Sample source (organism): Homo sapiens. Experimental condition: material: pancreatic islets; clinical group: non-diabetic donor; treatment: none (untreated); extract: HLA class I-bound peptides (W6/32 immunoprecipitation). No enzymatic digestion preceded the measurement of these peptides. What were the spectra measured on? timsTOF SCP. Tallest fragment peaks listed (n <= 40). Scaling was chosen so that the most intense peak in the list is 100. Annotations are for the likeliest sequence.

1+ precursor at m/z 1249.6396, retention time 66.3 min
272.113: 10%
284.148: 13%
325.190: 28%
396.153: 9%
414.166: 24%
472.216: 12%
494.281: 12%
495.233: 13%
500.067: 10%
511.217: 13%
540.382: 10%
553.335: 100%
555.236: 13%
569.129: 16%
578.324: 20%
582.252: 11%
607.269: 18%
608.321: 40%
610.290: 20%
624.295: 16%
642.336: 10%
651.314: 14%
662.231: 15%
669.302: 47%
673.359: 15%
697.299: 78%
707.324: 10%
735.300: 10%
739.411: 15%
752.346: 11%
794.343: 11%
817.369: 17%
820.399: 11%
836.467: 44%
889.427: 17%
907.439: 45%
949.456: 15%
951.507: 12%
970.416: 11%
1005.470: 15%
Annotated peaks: 553.34 y5 | 739.41 y6 +W | 836.47 y7 +P | 951.51 y8 +D | 414.17 b4 | 511.22 b5 +P | 697.30 b6 +W | 794.34 b7 +P | 907.44 b8 +L | 325.19 y3-18 | 889.43 b8-18 | 669.30 a6 | 494.28 int(PWPL) | 608.32 int(PWPLN) | 707.32 int(PNDPWP)
Call: SPNDPWPLNPL (99%)
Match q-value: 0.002
Source protein: Cytochrome P450 1B1 (CYP1B1, Q16678)
Species: Homo sapiens
Precursor neutral mass: 1248.632 Da
Order not shown by the fragments: S1-N3, N9-L11